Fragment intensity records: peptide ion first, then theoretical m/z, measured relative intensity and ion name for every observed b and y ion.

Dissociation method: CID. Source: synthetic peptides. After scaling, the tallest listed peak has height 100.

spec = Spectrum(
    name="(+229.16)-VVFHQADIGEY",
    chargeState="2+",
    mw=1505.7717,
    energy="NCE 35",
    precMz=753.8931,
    mzs=[329.239, 368.145, 420.750, 428.307, 456.269, 481.229, 513.782, 570.324, 575.375, 589.777, 596.256, 598.835, 663.356, 667.293, 712.434, 795.352, 840.493, 911.530, 932.411, 1026.557, 1079.479, 1139.641],
    intensities=[2.0, 1.0, 11.0, 4.0, 7.0, 3.0, 88.0, 24.0, 5.0, 2.0, 2.0, 15.0, 100.0, 2.0, 14.0, 2.0, 8.0, 7.0, 2.0, 8.0, 1.0, 2.0],
    ann=["b1", "y3", "b5 2+", "b2", "b6 2+", "y4", "b7 2+", "b8 2+", "b3", "y10 2+", "y5", "b9 2+", "b10 2+", "y6", "b4", "y7", "b5", "b6", "y8", "b7", "y9", "b8"]
)

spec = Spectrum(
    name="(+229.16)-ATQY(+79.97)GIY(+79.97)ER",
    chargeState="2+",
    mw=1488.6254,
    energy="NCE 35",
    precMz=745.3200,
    mzs=[301.207, 304.162, 330.641, 359.152, 402.255, 480.667, 530.314, 544.696, 547.191, 595.220, 660.275, 717.297, 773.343, 830.365, 943.449, 960.326, 1088.385, 1186.478, 1189.433, 1315.521],
    intensities=[37.0, 17.0, 3.0, 6.0, 24.0, 1.0, 71.0, 38.0, 52.0, 8.0, 51.0, 100.0, 32.0, 20.0, 47.0, 56.0, 9.0, 25.0, 50.0, 53.0],
    ann=["b1", "y2", "y4 2+", "y5 2+", "b2", "y6 2+", "b3", "y7 2+", "y3", "y8 2+", "y4", "y5", "b4", "b5", "b6", "y6", "y7", "b7", "y8", "b8"]
)

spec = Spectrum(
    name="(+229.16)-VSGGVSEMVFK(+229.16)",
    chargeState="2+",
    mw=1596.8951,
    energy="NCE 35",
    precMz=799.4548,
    mzs=[329.239, 376.276, 416.271, 473.292, 523.344, 530.314, 563.312, 622.413, 629.382, 635.339, 716.414, 753.453, 845.457, 882.496, 969.528, 976.497, 1068.596, 1075.566, 1125.618, 1182.639, 1222.634, 1269.671],
    intensities=[41.0, 100.0, 25.6, 38.5, 82.0, 76.9, 2.6, 38.5, 48.7, 5.1, 30.8, 56.4, 43.6, 17.9, 71.8, 46.1, 12.8, 61.5, 25.6, 28.2, 46.1, 97.4],
    ann=["b1", "y1", "b2", "b3", "y2", "b4", "y8 2+", "y3", "b5", "y10 2+", "b6", "y4", "b7", "y5", "y6", "b8", "y7", "b9", "y8", "y9", "b10", "y10"]
)

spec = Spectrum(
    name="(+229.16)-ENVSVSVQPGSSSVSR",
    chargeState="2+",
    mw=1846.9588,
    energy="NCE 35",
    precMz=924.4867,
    mzs=[359.213, 448.251, 452.728, 473.256, 535.283, 545.778, 572.324, 622.315, 659.356, 679.337, 688.362, 745.384, 758.425, 776.390, 845.457, 904.448, 944.525, 1003.517, 1072.584, 1090.549, 1169.636, 1189.617, 1226.658, 1276.649, 1313.690, 1375.718, 1489.760, 1586.822, 1673.854],
    intensities=[17.0, 3.0, 2.0, 35.0, 4.0, 10.0, 29.0, 4.0, 39.0, 8.0, 2.0, 2.0, 44.0, 97.0, 35.0, 29.0, 18.0, 27.0, 100.0, 72.0, 1.0, 22.0, 4.0, 55.0, 3.0, 13.0, 19.0, 1.0, 6.0],
    ann=["b1", "y4", "y9 2+", "b2", "y5", "y11 2+", "b3", "y6", "b4", "y7", "y14 2+", "y15 2+", "b5", "y8", "b6", "y9", "b7", "y10", "b8", "y11", "b9", "y12", "b10", "y13", "b11", "y14", "y15", "b14", "b15"]
)

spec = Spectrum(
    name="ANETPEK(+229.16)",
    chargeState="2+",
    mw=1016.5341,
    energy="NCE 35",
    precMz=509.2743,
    mzs=[186.087, 315.130, 352.213, 376.276, 416.178, 416.734, 473.756, 602.371, 642.273, 703.419, 832.461],
    intensities=[8.0, 5.0, 4.0, 4.0, 45.0, 8.0, 1.0, 100.0, 2.0, 11.0, 2.0],
    ann=["b2", "b3", "y4 2+", "y1", "b4", "y5 2+", "y6 2+", "y3", "b6", "y4", "y5"]
)

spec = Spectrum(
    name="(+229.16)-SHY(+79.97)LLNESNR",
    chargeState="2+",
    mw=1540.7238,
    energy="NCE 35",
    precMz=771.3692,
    mzs=[289.162, 317.202, 376.194, 454.261, 462.233, 505.237, 519.255, 583.776, 613.272, 619.279, 627.292, 684.313, 697.291, 732.363, 810.375, 845.448, 923.459, 1037.502, 1088.477, 1166.544, 1225.536, 1253.577, 1367.619],
    intensities=[5.0, 8.0, 21.0, 9.0, 1.0, 10.0, 4.0, 3.0, 6.0, 16.0, 2.0, 7.0, 10.0, 100.0, 11.0, 12.0, 16.0, 14.0, 10.0, 21.0, 14.0, 2.0, 11.0],
    ann=["y2", "b1", "y3", "b2", "b5 2+", "y4", "b6 2+", "b7 2+", "y9 2+", "y5", "b8 2+", "b9 2+", "b3", "y6", "b4", "y7", "b5", "b6", "y8", "b7", "y9", "b8", "b9"]
)

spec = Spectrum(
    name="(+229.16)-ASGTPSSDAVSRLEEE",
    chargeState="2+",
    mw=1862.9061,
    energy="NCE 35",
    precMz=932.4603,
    mzs=[301.207, 388.239, 445.261, 466.738, 519.230, 546.308, 643.361, 659.810, 673.349, 675.331, 729.891, 730.393, 738.844, 762.363, 794.412, 817.425, 858.934, 861.431, 932.452, 1003.489, 1047.495, 1102.558, 1134.527, 1189.590, 1221.559, 1318.612, 1419.660, 1458.775, 1476.681, 1563.713],
    intensities=[12.0, 14.0, 20.0, 1.0, 6.0, 57.0, 1.0, 7.0, 20.0, 6.0, 9.0, 12.0, 2.0, 16.0, 50.0, 9.0, 100.0, 9.0, 18.0, 22.0, 6.0, 24.0, 7.0, 8.0, 5.0, 75.0, 6.0, 2.0, 15.0, 22.0],
    ann=["b1", "b2", "b3", "y8 2+", "y4", "b4", "b5", "y12 2+", "b12 2+", "y5", "b13 2+", "b6", "y14 2+", "y6", "b14 2+", "b7", "b15 2+", "y7", "b8", "b9", "y9", "b10", "y10", "b11", "y11", "y12", "y13", "b13", "y14", "y15"]
)

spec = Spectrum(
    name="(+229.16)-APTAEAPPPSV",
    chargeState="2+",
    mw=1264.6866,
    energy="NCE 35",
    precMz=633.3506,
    mzs=[399.224, 496.277, 567.314, 699.387, 770.425, 867.477, 868.441],
    intensities=[5.0, 95.0, 4.0, 4.0, 100.0, 6.0, 2.0],
    ann=["y4", "y5", "y6", "b5", "b6", "b7", "y9"]
)

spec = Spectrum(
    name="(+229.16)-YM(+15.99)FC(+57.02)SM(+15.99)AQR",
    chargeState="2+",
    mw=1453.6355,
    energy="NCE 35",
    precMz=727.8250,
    mzs=[393.234, 687.337, 847.368, 934.400, 1152.473],
    intensities=[40.0, 100.0, 20.0, 40.0, 20.0],
    ann=["b1", "b3", "b4", "b5", "b7"]
)

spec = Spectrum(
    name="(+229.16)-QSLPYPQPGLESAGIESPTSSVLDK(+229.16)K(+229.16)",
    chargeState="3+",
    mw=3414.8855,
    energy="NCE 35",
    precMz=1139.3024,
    mzs=[358.229, 367.270, 376.276, 445.261, 481.326, 530.860, 558.345, 574.376, 617.892, 655.398, 668.416, 716.942, 733.534, 760.458, 818.461, 824.980, 848.561, 881.522, 910.032, 915.514, 945.551, 961.645, 989.067, 1043.572, 1053.588, 1060.713, 1110.130, 1147.745, 1187.167, 1197.646, 1234.777, 1251.197, 1299.723, 1310.731, 1335.825, 1381.255, 1429.781, 1432.878, 1439.773, 1486.323, 1519.910, 1520.816, 1526.805, 1529.839, 1597.842, 1648.952, 1654.864, 1762.036, 1767.948, 1819.058, 1890.095, 1896.990, 1977.127, 1984.022],
    intensities=[5.0, 26.0, 5.0, 14.0, 2.0, 10.0, 40.0, 3.0, 3.0, 4.0, 1.0, 17.0, 24.0, 23.0, 54.0, 11.0, 8.0, 5.0, 19.0, 2.0, 6.0, 11.0, 20.0, 56.0, 9.0, 5.0, 4.0, 4.0, 61.0, 4.0, 6.0, 1.0, 65.0, 5.0, 4.0, 4.0, 100.0, 34.0, 9.0, 7.0, 20.0, 25.0, 4.0, 11.0, 5.0, 15.0, 5.0, 2.0, 5.0, 10.0, 3.0, 6.0, 4.0, 3.0],
    ann=["b1", "y2 2+", "y1", "b2", "y4 2+", "y5 2+", "b3", "y6 2+", "y7 2+", "b4", "y8 2+", "y9 2+", "y2", "y10 2+", "b5", "y11 2+", "y3", "y12 2+", "y13 2+", "b6", "y14 2+", "y4", "y15 2+", "b7", "y16 2+", "y5", "y17 2+", "y6", "y19 2+", "b9", "y7", "y20 2+", "y21 2+", "b10", "y8", "y22 2+", "y23 2+", "y9", "b11", "y24 2+", "y10", "b25 2+", "b12", "y25 2+", "b13", "y11", "b14", "y12", "b15", "y13", "y14", "b16", "y15", "b17"]
)

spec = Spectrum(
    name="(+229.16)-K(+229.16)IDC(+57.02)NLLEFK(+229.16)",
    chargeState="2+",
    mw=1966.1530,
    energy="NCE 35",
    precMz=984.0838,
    mzs=[376.276, 523.344, 545.310, 587.428, 601.852, 634.331, 652.387, 658.394, 690.873, 700.512, 722.915, 765.471, 796.450, 815.539, 878.555, 992.598, 1089.613, 1152.628, 1202.697, 1267.655, 1315.781, 1380.740, 1444.823, 1591.892],
    intensities=[40.0, 43.0, 7.0, 32.0, 10.0, 4.0, 24.0, 11.0, 2.0, 11.0, 15.0, 14.0, 10.0, 100.0, 9.0, 6.0, 18.0, 82.0, 16.0, 23.0, 26.0, 23.0, 47.0, 19.0],
    ann=["y1", "y2", "b5 2+", "b1", "b6 2+", "y8 2+", "y3", "b7 2+", "y9 2+", "b2", "b8 2+", "y4", "b9 2+", "b3", "y5", "y6", "b5", "y7", "b6", "y8", "b7", "y9", "b8", "b9"]
)

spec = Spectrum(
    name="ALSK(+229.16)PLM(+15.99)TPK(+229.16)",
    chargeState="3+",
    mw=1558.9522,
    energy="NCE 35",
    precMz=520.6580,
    mzs=[185.128, 237.168, 287.692, 315.213, 361.209, 363.739, 376.276, 417.751, 420.281, 466.278, 473.328, 493.799, 544.323, 574.376, 592.849, 629.418, 644.907, 688.423, 721.412, 834.496, 839.555, 931.548],
    intensities=[2.0, 3.0, 2.0, 2.0, 4.0, 2.0, 14.0, 2.0, 10.0, 100.0, 45.0, 26.0, 19.0, 22.0, 3.0, 76.0, 4.0, 11.0, 11.0, 1.0, 2.0, 8.0],
    ann=["b2", "y2 2+", "y3 2+", "b4 2+", "y4 2+", "b5 2+", "y1", "y5 2+", "b6 2+", "y6 2+", "y2", "b7 2+", "b8 2+", "y3", "b9 2+", "b4", "y7 2+", "y8 2+", "y4", "y5", "b6", "y6"]
)

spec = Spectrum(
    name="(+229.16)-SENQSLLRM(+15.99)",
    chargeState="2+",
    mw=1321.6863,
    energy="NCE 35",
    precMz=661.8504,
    mzs=[317.202, 318.181, 322.154, 435.238, 446.245, 548.323, 560.288, 579.327, 635.354, 688.346, 763.413, 775.378, 877.456, 888.462, 1001.547, 1006.499, 1157.648],
    intensities=[4.0, 2.0, 1.0, 4.0, 17.0, 1.0, 6.0, 100.0, 5.0, 7.0, 2.0, 8.0, 12.0, 19.0, 20.0, 3.0, 1.0],
    ann=["b1", "y5 2+", "y2", "y3", "b2", "y4", "b3", "b8 2+", "y5", "b4", "y6", "b5", "y7", "b6", "b7", "y8", "b8"]
)

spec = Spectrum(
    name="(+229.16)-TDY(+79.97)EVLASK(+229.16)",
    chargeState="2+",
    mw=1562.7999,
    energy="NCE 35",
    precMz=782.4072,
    mzs=[331.218, 376.276, 446.245, 463.308, 534.345, 617.302, 647.429, 689.274, 746.497, 818.317, 875.540, 917.385, 1030.470, 1101.507, 1118.570, 1188.539, 1233.597],
    intensities=[11.0, 41.0, 63.0, 81.0, 100.0, 1.0, 61.0, 8.0, 37.0, 27.0, 15.0, 46.0, 65.0, 52.0, 64.0, 8.0, 17.0],
    ann=["b1", "y1", "b2", "y2", "y3", "y8 2+", "y4", "b3", "y5", "b4", "y6", "b5", "b6", "b7", "y7", "b8", "y8"]
)